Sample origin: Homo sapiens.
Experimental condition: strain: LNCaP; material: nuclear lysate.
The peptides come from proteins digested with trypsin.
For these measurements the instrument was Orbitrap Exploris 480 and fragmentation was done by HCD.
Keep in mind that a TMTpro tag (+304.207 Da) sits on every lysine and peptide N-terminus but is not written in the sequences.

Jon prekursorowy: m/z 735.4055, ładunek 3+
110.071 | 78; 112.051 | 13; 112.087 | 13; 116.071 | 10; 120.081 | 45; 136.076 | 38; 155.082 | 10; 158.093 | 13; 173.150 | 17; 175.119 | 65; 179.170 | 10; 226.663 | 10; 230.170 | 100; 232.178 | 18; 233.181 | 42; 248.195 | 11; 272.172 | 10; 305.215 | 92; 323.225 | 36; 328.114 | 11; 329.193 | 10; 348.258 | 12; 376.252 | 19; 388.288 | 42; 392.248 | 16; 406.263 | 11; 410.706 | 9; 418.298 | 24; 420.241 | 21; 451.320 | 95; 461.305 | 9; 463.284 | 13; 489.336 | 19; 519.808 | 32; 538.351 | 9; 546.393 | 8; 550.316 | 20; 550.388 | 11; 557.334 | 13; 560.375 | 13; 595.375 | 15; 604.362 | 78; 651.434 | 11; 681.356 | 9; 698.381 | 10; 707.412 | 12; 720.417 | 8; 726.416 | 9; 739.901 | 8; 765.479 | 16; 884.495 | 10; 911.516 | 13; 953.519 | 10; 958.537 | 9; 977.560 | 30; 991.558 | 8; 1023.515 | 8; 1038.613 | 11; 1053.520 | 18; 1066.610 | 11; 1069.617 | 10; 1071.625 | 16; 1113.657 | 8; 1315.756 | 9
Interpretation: DKGEIPDDMGSK 99%
Molecular formula: C76[13C]21H161N17[15N]6O31S; Calculated mass: 2203.1976 Da; Cleavages seen: 7 of 11; Protein: Disks large homolog 1 (DLG1, Q12959); Order taken from the database: K2-E4, P6-D8
Matched peaks:
| m/z | ion |
|---|---|
| 451.320 | y1 |
| 538.351 | y2 |
| 595.375 | y3 |
| 726.416 | y4 |
| 1053.520 | y7 |
| 420.241 | b1 |
| 1038.613 | b4 |
| 519.808 | b4++ |
| 739.901 | b8++ |
| 392.248 | a1 |
| 305.215 | whole tag |